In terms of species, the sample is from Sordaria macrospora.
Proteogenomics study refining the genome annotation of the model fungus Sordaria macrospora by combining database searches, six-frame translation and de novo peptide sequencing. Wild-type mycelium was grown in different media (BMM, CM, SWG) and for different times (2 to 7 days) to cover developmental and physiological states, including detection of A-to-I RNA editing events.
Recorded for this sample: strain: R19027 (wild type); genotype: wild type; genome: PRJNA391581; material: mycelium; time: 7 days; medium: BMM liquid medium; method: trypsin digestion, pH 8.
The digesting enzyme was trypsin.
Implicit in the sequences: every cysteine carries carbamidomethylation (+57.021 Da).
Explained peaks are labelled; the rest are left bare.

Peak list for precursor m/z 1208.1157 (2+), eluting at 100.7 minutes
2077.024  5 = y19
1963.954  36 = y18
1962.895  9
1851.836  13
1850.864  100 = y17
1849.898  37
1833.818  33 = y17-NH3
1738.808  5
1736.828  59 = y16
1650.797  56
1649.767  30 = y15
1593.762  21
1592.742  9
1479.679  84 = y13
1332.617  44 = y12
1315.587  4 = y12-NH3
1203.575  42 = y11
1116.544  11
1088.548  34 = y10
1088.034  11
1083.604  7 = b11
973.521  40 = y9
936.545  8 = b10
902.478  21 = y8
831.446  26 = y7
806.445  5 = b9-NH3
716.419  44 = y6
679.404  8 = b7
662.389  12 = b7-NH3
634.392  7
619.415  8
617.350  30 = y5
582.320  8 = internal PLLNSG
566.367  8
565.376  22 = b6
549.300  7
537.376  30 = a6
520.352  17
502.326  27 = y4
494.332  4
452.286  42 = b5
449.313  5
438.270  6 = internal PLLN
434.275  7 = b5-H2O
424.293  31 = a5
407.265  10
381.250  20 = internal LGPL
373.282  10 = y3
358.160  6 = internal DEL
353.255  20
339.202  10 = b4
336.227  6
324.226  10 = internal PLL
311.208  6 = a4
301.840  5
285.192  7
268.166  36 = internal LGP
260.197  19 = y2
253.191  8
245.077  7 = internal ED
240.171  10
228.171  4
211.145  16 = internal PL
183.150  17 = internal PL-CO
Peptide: ALGPLLNSGLFEDDAADVDELIK - very strong
Molecular formula: C107H171N25O38
Calculated monoisotopic mass: 2414.2217 Da
Explained intensity: 77%
Neutral mass: 2414.217 Da